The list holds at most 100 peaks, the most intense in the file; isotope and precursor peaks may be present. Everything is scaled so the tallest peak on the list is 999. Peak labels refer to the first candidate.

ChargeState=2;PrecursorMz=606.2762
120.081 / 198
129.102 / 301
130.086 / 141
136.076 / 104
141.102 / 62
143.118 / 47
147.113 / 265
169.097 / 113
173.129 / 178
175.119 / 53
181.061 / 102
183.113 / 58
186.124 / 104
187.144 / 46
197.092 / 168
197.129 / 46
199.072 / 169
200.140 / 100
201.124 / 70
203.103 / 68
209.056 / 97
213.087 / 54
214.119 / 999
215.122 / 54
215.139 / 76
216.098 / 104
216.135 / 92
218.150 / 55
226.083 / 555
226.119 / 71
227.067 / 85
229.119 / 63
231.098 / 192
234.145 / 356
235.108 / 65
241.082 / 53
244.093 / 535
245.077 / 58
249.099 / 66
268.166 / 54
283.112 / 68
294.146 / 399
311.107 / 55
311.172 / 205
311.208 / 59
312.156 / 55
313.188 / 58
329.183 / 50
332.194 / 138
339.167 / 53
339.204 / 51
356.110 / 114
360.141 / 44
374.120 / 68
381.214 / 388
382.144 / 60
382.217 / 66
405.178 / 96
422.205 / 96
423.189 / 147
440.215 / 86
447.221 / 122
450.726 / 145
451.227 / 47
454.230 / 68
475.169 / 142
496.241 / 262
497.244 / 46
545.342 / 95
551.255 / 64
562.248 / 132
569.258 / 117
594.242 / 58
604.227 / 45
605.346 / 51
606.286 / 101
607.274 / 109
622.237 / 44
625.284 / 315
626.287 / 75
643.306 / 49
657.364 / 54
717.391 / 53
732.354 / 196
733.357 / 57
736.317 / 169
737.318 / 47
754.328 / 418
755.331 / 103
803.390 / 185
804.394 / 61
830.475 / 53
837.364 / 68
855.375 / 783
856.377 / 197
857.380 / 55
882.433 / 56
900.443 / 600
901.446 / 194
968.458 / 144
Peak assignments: y7 (855.375), b2-H2O (226.083), b2 (244.093), y6 (754.328), y3 (381.214), y2 (234.145), y5 (625.284), y1-H2O (129.102), y1 (147.113), y4 (496.241), Imm-F (120.081), y7+i (856.377), y6-H2O (736.317), y8 (968.458), int. TEED (475.169), y1-NH3 (130.086), b5-H2O (569.258), int. EED-H2O (356.110), a2 (216.098), y6+i (755.331), y2-H2O (216.135), b4-H2O (440.215), b2-NH3 (227.067), y5+i (626.287), y7-H2O (837.364), int. EED (374.120), y3+i (382.217), y7+2i (857.380), b3-H2O (339.167), a3 (329.183), y6-H2O+i (737.318), y4+i (497.244), int. TEE (360.141)
Top candidate: ENITEEDFSK [99%]
Modifications: none
Molecular formula: C51H78N12O22
Error: +2.0 ppm
Matched intensity: 46%
Cleavages seen: 8 of 9
Taxon: Fusobacterium nucleatum
Observed mass: 1210.538 Da
Likely co-fragmented peptide: VNVPAGIDDGQK, 2+, precursor 606.82. Ions: b2 (214.119), b3 (313.188), y3 (332.194), y4 (447.221), y5 (562.248), y7 (732.354), y8 (803.390), y9 (900.443)

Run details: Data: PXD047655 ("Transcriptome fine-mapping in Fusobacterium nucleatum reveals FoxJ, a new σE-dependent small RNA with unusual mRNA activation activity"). Sample species: Fusobacterium nucleatum subsp. nucleatum ATCC 23726. Recorded for this sample: strain: ATCC 23726; material: cells; genome: NZ_CP028109.1. The protein sample was treated with trypsin for digestion. For these measurements the instrument was Orbitrap Fusion and fragmentation was done by HCD.